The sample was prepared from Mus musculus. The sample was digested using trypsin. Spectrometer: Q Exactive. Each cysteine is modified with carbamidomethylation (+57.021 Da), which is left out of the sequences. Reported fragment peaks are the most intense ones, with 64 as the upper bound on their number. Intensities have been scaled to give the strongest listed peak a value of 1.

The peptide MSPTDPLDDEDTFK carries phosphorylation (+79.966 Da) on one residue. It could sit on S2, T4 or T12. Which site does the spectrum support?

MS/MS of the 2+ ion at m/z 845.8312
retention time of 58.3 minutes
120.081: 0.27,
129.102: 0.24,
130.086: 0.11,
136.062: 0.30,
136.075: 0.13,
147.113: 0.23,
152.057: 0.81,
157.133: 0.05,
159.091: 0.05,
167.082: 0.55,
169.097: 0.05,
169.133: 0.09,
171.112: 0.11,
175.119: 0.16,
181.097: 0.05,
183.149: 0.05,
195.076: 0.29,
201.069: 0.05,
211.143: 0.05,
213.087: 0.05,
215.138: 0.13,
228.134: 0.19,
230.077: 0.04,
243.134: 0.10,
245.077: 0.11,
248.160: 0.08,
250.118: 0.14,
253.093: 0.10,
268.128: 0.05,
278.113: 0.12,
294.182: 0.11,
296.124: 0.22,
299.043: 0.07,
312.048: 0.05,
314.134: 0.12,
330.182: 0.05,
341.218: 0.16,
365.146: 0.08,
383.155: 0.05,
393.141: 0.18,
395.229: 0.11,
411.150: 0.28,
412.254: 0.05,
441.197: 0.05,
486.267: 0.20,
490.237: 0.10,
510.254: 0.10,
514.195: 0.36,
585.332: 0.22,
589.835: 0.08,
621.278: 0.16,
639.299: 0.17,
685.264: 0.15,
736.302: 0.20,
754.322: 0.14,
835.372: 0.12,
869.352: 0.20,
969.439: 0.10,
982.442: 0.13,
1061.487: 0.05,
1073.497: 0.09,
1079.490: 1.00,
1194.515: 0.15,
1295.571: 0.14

When tested against b2 at 299.043 and y11 at 1295.571, the placement at S2 holds and the placement at T4 does not. Ion(s) y5 at 639.299, y7 at 869.352 and y9 at 1079.490: match for S2, no match for T12. The peptide is MS(ph)PTDPLDDEDTFK, with the modification on S2.

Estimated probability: 99%
Marked peaks:
mz,ion
120.08,immonium F
129.10,y1-H2O
130.09,y1-NH3
147.11,y1
201.07,b2-H3PO4
294.18,y2
296.12,PTD-H2O internal
299.04,b2
314.13,PTD internal
395.23,y3
441.20,DPLD internal
510.25,y4
514.20,b5-H3PO4
639.30,y5
685.26,PLDDED internal
754.32,y6
869.35,y7
982.44,y8
1061.49,y9-H2O
1079.49,y9
1194.52,y10
1295.57,y11